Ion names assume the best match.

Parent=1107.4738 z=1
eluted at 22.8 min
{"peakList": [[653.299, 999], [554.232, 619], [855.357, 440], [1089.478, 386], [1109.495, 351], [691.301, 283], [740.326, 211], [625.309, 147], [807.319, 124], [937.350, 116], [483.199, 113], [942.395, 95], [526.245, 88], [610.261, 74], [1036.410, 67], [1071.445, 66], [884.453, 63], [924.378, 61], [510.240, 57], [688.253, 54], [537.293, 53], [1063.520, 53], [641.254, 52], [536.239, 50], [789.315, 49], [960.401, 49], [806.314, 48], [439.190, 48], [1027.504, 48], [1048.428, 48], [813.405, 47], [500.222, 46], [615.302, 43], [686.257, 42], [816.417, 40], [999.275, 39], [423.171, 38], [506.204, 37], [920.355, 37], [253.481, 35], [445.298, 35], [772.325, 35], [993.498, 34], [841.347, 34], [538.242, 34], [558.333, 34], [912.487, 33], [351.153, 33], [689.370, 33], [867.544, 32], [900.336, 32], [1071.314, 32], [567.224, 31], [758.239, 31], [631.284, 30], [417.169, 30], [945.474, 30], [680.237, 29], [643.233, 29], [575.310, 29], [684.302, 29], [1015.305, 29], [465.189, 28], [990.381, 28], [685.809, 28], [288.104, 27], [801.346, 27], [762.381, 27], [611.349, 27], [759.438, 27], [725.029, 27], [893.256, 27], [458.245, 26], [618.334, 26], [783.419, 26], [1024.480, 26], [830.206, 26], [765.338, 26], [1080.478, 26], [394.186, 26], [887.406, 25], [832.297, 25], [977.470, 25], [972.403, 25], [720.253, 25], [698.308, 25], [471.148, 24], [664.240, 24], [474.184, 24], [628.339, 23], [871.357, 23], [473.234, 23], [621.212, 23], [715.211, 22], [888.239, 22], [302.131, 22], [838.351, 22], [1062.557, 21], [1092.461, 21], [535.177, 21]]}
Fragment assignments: b(6) (653.299), b(5) (554.232), b(8) (855.357), p-H2O (1089.478), y(6) (691.301), b(7) (740.326), a(6) (625.309), y(8) (937.350), int(VMDH) (483.199), b(9) (942.395), y(9) (1036.410), b(9)-H2O (924.378), b(5)-H2O (536.239), y(7) (806.314), int(DHVS) (439.190), b(4) (417.169), int(VSD) (302.131)
Suggested sequence: AVMDHVSDSF [0.99]
PTMs: none; Calculated mass: 1106.4703 Da; Matched intensity: 54%; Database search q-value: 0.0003; Source protein: Catenin alpha-1 (CTNNA1, P35221); Organism: Homo sapiens; Precursor neutral mass: 1106.467 Da

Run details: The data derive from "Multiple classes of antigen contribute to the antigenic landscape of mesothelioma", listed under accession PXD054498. Source organism: Homo sapiens. Sample details: material: pleural effusion cells; clinical group: epithelioid malignant pleural mesothelioma; extract: HLA class I peptides (W6/32 immunoprecipitation). Was there a digestion step? No, the peptides were measured without protease treatment. Acquisition instrument: Bruker Daltonics timsTOF series.